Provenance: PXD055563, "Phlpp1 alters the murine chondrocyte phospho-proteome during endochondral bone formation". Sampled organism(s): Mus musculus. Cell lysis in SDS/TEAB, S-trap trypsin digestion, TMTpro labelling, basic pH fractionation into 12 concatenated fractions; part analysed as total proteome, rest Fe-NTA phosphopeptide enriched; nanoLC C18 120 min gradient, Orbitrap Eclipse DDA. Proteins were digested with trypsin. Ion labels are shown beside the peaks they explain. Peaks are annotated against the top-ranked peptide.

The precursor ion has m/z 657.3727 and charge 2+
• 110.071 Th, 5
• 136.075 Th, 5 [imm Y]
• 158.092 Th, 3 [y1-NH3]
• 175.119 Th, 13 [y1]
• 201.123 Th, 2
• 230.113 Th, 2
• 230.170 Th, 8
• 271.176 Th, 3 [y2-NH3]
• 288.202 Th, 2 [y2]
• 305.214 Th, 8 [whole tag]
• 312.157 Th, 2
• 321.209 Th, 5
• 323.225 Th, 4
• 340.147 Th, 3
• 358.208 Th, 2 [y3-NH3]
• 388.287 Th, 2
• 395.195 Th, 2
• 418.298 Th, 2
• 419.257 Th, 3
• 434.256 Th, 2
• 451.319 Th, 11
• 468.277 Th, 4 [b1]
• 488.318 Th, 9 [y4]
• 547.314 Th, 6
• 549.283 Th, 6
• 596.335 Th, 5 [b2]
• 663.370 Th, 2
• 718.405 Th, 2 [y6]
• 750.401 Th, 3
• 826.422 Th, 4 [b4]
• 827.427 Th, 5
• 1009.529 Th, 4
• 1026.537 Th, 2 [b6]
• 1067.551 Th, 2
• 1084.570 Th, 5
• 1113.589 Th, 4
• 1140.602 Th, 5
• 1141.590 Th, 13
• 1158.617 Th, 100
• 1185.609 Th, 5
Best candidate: [TMTpro]-YQTELSLR (99%)
Modifications: a TMTpro tag on the N-terminus; Molecular formula: C52[13C]7H97N13[15N]2O18; Calculated mass: 1312.7312 Da; Mass error: -0.2 ppm; Intensity explained: 22%; Cleavages seen: 5 of 7; Measured neutral mass: 1312.731 Da; Order not fixed by the main ion series: T3-E4, L5-S6